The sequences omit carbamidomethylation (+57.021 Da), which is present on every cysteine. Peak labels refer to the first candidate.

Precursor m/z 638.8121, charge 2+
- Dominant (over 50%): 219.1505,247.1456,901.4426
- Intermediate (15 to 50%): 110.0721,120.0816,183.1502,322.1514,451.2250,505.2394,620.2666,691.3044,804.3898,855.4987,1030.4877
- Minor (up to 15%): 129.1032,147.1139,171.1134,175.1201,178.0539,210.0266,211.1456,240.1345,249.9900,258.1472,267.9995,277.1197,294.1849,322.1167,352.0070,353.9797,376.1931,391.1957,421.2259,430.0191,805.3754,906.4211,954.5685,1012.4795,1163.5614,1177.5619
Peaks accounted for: 175.1201 -> y(1) +R | 505.2394 -> y(4) +ESN | 620.2666 -> y(5) +D | 691.3044 -> y(6) +A | 804.3898 -> y(7) +L | 451.2250 -> y(8) 2+ +P | 1030.4877 -> y(9) +E | 1177.5619 -> y(10) +F | 247.1456 -> b(2) +VF | 376.1931 -> b(3) +E | 901.4426 -> b(8) | 1012.4795 -> y(9)-H2O | 219.1505 -> a(2) | 183.1502 -> int PL-CO | 211.1456 -> int PL | 277.1197 -> int FE | 120.0816 -> F immonium
First choice: VFEPLADESNR
Estimated confidence: favoured
Also possible: VFEPIADESNR, outside chance
I/L variants: identical fragment masses.
Further peaks fit a co-eluting peptide: IGSLTGELDSER [z=2] - 171.1134 -> b(2) | 258.1472 -> b(3) | 391.1957 -> y(3) | 805.3754 -> y(7) | 906.4211 -> y(8) | 1163.5614 -> y(11)

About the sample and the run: Digested with trypsin. Mass spectrometer: Q Exactive.